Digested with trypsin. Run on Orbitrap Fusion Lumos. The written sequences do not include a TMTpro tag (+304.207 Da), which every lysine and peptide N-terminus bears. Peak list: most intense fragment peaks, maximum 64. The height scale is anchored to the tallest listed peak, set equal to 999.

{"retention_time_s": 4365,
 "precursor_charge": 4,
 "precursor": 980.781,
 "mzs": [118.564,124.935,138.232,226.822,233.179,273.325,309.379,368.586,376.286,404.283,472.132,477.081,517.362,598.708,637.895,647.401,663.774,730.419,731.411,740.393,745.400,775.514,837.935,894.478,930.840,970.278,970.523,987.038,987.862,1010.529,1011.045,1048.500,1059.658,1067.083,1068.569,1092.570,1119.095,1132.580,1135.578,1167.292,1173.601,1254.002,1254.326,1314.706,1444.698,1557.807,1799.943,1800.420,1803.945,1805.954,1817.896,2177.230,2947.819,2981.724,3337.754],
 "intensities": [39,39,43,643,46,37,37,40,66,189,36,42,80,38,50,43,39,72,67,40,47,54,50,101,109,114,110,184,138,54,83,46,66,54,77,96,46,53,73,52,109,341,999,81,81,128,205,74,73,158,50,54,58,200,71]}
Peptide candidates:
1) VLENAEGDRTTPSIIAYT[-18.0106]QDGETLVGQPAKR [long shot, 20%]
2) VLENAEGDRTTPSIIAYTQD[-18.0106]GETLVGQPAKR [long shot, 10%]
The fragments leave the site open.
Observed mass: 3919.095 Da
Peaks accounted for for the first candidate:
226.822,y3^3
376.286,a1
404.283,b1
517.362,b2
730.419,y11^2
775.514,y4
837.935,b13^2
894.478,b14^2
1010.529,y16^2
1059.658,y7
1067.083,y17^2
1132.580,b8
1173.601,b19^2